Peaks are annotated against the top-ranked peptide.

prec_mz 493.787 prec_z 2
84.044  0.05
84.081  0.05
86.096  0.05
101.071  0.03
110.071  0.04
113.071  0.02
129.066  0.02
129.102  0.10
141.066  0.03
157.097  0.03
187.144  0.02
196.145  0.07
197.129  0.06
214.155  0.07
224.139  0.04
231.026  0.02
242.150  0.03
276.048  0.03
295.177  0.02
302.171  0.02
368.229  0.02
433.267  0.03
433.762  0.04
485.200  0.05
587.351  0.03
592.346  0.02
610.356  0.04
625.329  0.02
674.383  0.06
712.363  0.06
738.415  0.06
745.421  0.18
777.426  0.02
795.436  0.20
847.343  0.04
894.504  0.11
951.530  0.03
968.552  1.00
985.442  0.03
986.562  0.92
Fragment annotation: 84.044 (Imm-Q-NH3) | 84.081 (Imm-K-NH3) | 86.096 (Imm-L/I) | 101.071 (a1) | 157.097 (y2-H2O) | 214.155 (a2) | 224.139 (b2-H2O) | 242.150 (b2) | 295.177 (b3-H2O) | 587.351 (y6) | 610.356 (b6-NH3) | 674.383 (y7) | 738.415 (b7-NH3) | 745.421 (y8) | 795.436 (b8-NH3) | 894.504 (b9-NH3) | 986.562 (p)
Proposed peptides:
1) QLASKVQGVG, probability 0.90
Calculated monoisotopic mass: 985.5556 Da
Protein: ADP-ribosylation factor GTPase-activating protein 1 (ARFGAP1, Q8N6T3)
Residues: 274-283
Protein's organism: Homo sapiens
Residues whose order the peaks leave open: Q1-L2, K5-G10

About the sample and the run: Sample origin: Homo sapiens. Sample details: run type: fraction series; strain: SK-N-MC expressing HLA-A*02:01; material: cells; health: Ewing sarcoma; treatment: untreated; extract: HLA class I peptides (bb7.2 immunoprecipitation); fraction: 1. Enzyme field: none; sample not digested. Run on Orbitrap Fusion.